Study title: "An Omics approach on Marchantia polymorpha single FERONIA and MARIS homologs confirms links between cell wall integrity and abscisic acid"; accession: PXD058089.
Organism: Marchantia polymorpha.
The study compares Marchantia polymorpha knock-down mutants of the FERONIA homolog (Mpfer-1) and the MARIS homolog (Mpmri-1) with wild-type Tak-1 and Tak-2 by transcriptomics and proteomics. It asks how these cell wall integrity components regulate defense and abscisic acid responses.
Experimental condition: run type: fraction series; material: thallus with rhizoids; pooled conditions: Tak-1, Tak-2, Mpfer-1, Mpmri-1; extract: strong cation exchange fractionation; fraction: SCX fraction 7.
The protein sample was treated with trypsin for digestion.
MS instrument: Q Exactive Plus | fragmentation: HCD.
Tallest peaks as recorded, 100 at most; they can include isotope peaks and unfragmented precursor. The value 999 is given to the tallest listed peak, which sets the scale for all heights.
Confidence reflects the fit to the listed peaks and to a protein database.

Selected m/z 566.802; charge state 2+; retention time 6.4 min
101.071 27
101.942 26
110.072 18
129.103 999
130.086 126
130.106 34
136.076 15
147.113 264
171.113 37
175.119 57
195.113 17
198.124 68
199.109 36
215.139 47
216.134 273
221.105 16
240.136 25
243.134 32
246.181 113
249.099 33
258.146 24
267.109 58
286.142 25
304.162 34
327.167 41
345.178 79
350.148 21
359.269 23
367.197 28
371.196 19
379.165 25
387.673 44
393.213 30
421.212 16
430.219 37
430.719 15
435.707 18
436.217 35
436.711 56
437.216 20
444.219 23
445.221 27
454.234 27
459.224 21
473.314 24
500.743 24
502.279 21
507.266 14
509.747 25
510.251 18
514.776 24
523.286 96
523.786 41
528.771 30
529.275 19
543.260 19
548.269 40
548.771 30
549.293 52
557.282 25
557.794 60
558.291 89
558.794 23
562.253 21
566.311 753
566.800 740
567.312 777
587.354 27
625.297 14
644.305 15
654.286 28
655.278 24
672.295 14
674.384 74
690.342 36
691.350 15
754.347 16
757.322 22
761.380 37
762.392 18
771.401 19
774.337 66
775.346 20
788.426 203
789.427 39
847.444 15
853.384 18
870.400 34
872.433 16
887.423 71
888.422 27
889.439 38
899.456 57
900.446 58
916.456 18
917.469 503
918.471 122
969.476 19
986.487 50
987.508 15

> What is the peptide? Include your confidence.
#1 SKENSNNLVK (confident)

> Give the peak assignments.
y1-H2O 129.103, y1-NH3 130.086, y1-H2O iso1 130.106, y1 147.113, b2-H2O 198.124, b2-NH3 199.109, b2 216.134, internal-KE-H2O 240.136, y2 246.181, internal-KE 258.146, b3-H2O 327.167, b3 345.178, y3 359.269, b7^2 387.673, b8^2 444.219, b4 459.224, y4 473.314, y9-NH3^2 514.776, y9^2 523.286, y9^2 iso1 523.786, precursor-H2O^2 557.794, precursor-NH3^2 558.291, precursor-NH3^2 iso1 558.794, precursor^2 566.800, y5 587.354, y6 674.384, y7-NH3 771.401, b7 774.337, b7 iso1 775.346, y7 788.426, y7 iso1 789.427, b8-NH3 870.400, b8 887.423, b8 iso1 888.422, y8-H2O 899.456, y8-NH3 900.446, y8 917.469, y8 iso1 918.471, b9 986.487
Further peaks fit a co-eluting peptide: LEQAKEEER (2+, m/z 566.29): y1 175.119, b2 243.134, y2 304.162, b3 371.196, y5 690.342, y6 761.380, y7 889.439